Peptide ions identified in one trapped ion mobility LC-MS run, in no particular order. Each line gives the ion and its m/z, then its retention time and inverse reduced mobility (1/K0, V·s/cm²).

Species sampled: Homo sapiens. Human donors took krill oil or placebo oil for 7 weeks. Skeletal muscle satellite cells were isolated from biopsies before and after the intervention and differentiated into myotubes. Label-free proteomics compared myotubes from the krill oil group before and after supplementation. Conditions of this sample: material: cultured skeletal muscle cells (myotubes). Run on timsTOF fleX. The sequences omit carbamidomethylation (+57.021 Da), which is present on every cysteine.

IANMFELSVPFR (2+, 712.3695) RT 47.7 min; 1/K0 = 0.883
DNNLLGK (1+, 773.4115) RT 12.7 min; 1/K0 = 1.163
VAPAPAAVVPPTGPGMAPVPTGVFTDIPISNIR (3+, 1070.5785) RT 55.6 min; 1/K0 = 0.982
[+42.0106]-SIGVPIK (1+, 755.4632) RT 29.5 min; 1/K0 = 1.148
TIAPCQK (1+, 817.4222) RT 7.3 min; 1/K0 = 1.197
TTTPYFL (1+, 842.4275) RT 36.7 min; 1/K0 = 1.206
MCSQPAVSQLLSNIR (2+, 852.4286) RT 38.2 min; 1/K0 = 0.982
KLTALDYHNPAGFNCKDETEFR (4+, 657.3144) RT 23.2 min; 1/K0 = 0.883
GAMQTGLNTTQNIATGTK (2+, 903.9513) RT 20.8 min; 1/K0 = 1.011
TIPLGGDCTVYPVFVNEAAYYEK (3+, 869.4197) RT 47.1 min; 1/K0 = 0.990
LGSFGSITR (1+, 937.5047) RT 20.0 min; 1/K0 = 1.271
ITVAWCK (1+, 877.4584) RT 20.0 min; 1/K0 = 1.235
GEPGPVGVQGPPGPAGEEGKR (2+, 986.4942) RT 15.8 min; 1/K0 = 1.023
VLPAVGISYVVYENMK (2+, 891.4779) RT 47.1 min; 1/K0 = 1.024
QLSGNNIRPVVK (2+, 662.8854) RT 13.0 min; 1/K0 = 0.889
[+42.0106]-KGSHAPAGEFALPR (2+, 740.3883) RT 24.7 min; 1/K0 = 0.932
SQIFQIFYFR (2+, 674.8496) RT 49.7 min; 1/K0 = 0.880
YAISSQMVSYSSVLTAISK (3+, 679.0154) RT 42.8 min; 1/K0 = 0.861
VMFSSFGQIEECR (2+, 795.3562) RT 32.5 min; 1/K0 = 0.947
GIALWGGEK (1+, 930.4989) RT 25.4 min; 1/K0 = 1.269
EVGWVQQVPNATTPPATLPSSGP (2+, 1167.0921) RT 42.0 min; 1/K0 = 1.148
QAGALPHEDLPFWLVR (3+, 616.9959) RT 42.7 min; 1/K0 = 0.875
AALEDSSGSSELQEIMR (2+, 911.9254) RT 31.7 min; 1/K0 = 0.995
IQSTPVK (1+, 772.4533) RT 7.8 min; 1/K0 = 1.160
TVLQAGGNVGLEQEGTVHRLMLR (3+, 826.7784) RT 34.3 min; 1/K0 = 0.896
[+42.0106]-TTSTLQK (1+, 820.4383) RT 10.8 min; 1/K0 = 1.200
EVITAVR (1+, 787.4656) RT 12.6 min; 1/K0 = 1.171